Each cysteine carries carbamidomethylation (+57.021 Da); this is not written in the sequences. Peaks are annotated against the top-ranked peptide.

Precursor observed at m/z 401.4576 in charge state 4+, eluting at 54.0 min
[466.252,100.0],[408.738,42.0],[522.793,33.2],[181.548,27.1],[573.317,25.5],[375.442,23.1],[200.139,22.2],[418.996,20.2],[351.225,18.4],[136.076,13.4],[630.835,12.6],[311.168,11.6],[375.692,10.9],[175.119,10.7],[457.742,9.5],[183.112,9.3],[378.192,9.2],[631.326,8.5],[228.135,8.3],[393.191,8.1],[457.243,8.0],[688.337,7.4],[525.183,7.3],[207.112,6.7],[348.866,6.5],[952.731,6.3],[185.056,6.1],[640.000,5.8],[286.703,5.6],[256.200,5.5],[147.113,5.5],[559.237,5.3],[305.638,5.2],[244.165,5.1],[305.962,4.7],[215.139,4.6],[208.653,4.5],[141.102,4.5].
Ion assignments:
175.119	y1 +R
286.703	y4^2 +KLR
351.225	y5^2 +E
408.738	y6^2 +D
466.252	y7^2 +D
311.168	y7^3
522.793	y8^2 +I
348.866	y8^3
573.317	y9^2 +T
630.835	y10^2 +D
688.337	y11^2 +D
228.135	b2 +NL
559.237	b5 +DDT
457.243	y7-H2O^2
457.742	y7-NH3^2
200.139	a2
215.139	int TI
Possible identities:
  NLDDTIDDEKLRR (firm, 99%)
Mods: none; Molecular formula: C65H111N21O26; Monoisotopic mass: 1601.8009 Da; Precursor error: +0.2 ppm; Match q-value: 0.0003; Species: Mus musculus; Precursor neutral mass: 1601.801 Da

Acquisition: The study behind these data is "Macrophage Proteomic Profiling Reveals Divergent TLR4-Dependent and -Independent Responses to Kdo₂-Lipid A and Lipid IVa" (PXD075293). Taxonomy: Mus musculus. Immortalized mouse bone-marrow-derived macrophages were stimulated with hexa-acylated Kdo2-lipid A or tetra-acylated lipid IVa extracellularly, by transfection, or by Pam3CSK4 priming followed by transfection (non-canonical inflammasome stimulation), and profiled by label-free proteomics. These runs are a pilot comparing acyloxyacyl hydrolase (AOAH) knockout and wild-type macrophages under double stimulation with Kdo2-lipid A. The digestion used trypsin. The instrument in this experiment was LTQ Orbitrap Elite; ions were fragmented by HCD.